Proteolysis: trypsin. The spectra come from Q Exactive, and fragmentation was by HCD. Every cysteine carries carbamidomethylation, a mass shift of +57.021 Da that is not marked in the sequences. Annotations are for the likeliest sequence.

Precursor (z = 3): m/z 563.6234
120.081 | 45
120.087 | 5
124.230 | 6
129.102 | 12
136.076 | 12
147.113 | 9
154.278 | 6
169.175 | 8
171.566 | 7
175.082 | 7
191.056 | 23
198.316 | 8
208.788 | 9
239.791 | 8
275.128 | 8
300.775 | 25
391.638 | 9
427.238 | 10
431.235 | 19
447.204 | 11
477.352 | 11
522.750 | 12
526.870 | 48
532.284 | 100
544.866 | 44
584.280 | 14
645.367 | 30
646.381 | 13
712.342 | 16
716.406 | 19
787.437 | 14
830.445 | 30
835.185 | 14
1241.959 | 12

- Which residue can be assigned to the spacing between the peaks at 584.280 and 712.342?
  It works out to 128.062, which fits glutamine (Q) (residue mass 128.059).

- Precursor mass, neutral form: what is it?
  1687.848 Da, i.e. (m/z − 1.00728) × 3.

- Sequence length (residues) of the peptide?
  Residue count: 15.

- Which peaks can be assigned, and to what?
  Imm-F 120.081, y4 431.235, b9(2+) 522.750, y5 532.284, b5 584.280, y6 645.367, b6 712.342, y7 716.406, y8 830.445

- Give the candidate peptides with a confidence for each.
  KPM(ox)PNQFNAITAQGR, probability 99%

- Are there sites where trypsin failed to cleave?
  No, none.